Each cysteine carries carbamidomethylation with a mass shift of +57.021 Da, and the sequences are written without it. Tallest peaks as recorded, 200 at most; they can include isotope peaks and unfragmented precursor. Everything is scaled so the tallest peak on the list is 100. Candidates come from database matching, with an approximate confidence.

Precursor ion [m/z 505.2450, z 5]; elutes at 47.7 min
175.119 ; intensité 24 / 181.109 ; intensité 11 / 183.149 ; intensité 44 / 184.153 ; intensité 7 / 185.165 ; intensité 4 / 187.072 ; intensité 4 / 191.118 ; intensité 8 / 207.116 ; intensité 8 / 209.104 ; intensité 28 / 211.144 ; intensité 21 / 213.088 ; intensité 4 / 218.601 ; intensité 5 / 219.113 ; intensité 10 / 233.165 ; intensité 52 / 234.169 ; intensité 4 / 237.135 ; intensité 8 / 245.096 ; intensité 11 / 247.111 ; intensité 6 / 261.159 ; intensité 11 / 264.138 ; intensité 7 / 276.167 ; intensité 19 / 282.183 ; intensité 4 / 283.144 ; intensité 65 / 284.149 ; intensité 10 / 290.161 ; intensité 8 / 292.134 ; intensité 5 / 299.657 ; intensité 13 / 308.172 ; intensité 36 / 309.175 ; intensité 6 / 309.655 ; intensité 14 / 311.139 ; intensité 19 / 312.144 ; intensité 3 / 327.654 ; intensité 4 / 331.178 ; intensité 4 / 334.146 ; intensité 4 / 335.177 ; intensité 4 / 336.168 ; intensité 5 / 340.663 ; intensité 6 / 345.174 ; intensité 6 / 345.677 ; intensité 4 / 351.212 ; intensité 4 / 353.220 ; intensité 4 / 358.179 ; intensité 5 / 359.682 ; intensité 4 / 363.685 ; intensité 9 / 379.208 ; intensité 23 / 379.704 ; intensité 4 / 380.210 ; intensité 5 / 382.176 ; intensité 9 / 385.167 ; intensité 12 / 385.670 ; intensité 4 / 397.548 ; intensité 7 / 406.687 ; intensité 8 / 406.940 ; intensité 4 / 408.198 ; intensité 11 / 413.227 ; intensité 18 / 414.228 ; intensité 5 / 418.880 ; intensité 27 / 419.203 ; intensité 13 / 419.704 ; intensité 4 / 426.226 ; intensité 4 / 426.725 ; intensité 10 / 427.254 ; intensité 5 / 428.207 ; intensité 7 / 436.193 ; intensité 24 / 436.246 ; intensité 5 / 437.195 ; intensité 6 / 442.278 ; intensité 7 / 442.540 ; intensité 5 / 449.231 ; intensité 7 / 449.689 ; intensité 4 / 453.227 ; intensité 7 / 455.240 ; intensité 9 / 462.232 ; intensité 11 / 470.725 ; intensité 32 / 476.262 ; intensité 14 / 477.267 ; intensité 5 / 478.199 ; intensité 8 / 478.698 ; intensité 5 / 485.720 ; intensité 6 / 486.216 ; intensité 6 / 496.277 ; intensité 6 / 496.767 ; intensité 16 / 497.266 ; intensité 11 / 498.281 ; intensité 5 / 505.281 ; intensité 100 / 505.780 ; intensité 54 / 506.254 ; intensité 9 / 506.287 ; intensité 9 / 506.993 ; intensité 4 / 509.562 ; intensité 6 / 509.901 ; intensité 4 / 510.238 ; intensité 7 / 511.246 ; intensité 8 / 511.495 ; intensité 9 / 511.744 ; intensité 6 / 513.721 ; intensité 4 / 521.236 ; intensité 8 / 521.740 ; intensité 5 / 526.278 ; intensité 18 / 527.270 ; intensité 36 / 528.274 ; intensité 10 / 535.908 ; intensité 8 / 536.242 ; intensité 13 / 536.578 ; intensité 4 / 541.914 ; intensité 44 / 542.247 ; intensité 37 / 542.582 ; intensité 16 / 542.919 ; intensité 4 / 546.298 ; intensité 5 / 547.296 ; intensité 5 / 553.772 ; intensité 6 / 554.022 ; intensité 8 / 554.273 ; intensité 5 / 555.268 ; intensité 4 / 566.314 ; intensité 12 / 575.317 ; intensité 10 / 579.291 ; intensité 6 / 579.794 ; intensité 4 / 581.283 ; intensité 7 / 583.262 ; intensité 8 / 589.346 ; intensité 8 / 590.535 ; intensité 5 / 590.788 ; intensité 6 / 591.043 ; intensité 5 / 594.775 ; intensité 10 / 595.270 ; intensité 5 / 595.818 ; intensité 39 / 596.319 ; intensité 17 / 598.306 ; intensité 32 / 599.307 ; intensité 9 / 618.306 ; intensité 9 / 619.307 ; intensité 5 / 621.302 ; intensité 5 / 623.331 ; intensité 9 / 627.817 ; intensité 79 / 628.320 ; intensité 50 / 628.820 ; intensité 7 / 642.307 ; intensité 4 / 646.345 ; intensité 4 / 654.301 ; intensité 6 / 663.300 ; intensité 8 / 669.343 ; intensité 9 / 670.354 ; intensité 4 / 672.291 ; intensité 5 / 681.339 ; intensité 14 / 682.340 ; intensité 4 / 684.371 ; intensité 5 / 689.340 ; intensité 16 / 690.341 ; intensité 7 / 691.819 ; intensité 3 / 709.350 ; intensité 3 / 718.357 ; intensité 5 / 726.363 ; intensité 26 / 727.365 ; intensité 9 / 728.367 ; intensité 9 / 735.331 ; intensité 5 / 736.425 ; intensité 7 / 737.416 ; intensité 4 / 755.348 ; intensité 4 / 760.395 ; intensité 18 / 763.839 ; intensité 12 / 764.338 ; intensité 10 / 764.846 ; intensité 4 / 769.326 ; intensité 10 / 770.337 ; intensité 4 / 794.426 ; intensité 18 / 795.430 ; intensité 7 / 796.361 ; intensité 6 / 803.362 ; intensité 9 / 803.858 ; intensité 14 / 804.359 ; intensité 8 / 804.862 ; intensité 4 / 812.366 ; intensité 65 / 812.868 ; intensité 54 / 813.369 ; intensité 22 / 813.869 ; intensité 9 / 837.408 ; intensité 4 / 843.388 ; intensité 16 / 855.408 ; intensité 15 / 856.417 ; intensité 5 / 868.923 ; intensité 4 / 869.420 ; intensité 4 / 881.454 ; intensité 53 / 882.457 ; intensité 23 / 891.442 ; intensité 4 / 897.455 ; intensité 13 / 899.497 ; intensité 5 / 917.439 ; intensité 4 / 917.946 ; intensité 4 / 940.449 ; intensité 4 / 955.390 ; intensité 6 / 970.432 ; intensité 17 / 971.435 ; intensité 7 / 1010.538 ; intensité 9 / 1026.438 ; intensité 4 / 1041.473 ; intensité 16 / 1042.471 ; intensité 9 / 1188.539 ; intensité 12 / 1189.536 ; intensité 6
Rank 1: YFAVHAPLPGSGHFADEGAANHTR [99%]
Modifications: none
Precursor mass error: -0.0 ppm
Explained intensity: 49%
Backbone bonds with an ion: 20 of 23
Protein: N-succinylarginine dihydrolase (astB, Q1DDF6)
Protein positions: 156-179
Measured neutral mass: 2521.189 Da
Stretches of unproven order: Y1-F2, V4-H5, P7-L8
Fragment ions: 175.119 -> y1 | 181.109 -> int. HA-28 | 183.149 -> int. PL-28 | 184.153 -> int. PL-28 iso1 | 187.072 -> int. AD | 191.118 -> int. FA-28 | 207.116 -> y3(2+) | 209.104 -> int. HA | 211.144 -> int. PL | 219.113 -> int. FA | 237.135 -> int. VH | 264.138 -> y4(2+) | 276.167 -> y2 | 282.183 -> int. APL | 283.144 -> a2 | 284.149 -> a2 iso1 | 299.657 -> y5(2+) | 308.172 -> int. AVH | 309.175 -> int. AVH iso1 | 309.655 -> b5(2+) | 311.139 -> b2 | 312.144 -> b2 iso1 | 335.177 -> y6(2+) | 336.168 -> b6-18(2+) | 345.174 -> b6(2+) | 345.677 -> b6(2+) iso1 | 363.685 -> y7(2+) | 379.208 -> int. AVHA | 380.210 -> int. AVHA iso1 | 382.176 -> b3 | 413.227 -> y3 | 414.228 -> y3 iso1 | 419.203 -> y8-18(2+) | 419.704 -> y8-18(2+) iso1 | 428.207 -> y8(2+) | 436.193 -> int. PGSGH | 437.195 -> int. PGSGH iso1 | 442.540 -> y12(3+) | 455.240 -> int. FAVH | 485.720 -> y9(2+) | 509.562 -> y15(3+) | 509.901 -> y15(3+) iso1 | 510.238 -> y4-17 | 521.236 -> y10(2+) | 521.740 -> y10(2+) iso1 | 527.270 -> y4 | 528.274 -> y4 iso1 | 541.914 -> y16(3+) | 542.247 -> y16(3+) iso1 | 542.582 -> y16(3+) iso2 | 542.919 -> y16(3+) iso3 | 581.283 -> y5-17 | 583.262 -> int. PGSGHF | 594.775 -> y11(2+) | 598.306 -> y5 | 599.307 -> y5 iso1 | 618.306 -> b5 | 619.307 -> b5 iso1 | 642.307 -> b19(3+) | 654.301 -> y12-18(2+) | 663.300 -> y12(2+) | 669.343 -> y6 | 689.340 -> b6 | 690.341 -> b6 iso1 | 691.819 -> y13(2+) | 726.363 -> y7 | 727.365 -> y7 iso1 | 735.331 -> y14(2+) | 763.839 -> y15(2+) | 764.338 -> y15(2+) iso1 | 764.846 -> y15(2+) iso2 | 803.362 -> y16-18(2+) | 803.858 -> y16-17(2+) | 804.359 -> y16-17(2+) iso1 | 804.862 -> y16-17(2+) iso2 | 812.366 -> y16(2+) | 812.868 -> y16(2+) iso1 | 813.369 -> y16(2+) iso2 | 813.869 -> y16(2+) iso3 | 855.408 -> y8 | 856.417 -> y8 iso1 | 917.439 -> y18(2+) | 917.946 -> y18(2+) iso1 | 970.432 -> y9 | 971.435 -> y9 iso1 | 1041.473 -> y10 | 1042.471 -> y10 iso1 | 1188.539 -> y11 | 1189.536 -> y11 iso1

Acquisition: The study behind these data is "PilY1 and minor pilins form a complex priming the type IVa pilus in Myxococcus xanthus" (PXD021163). Origin (species): Myxococcus xanthus DK 1622. Sample conditions: strain: DK1622 derivative. The protease here was trypsin. Which instrument? Q Exactive.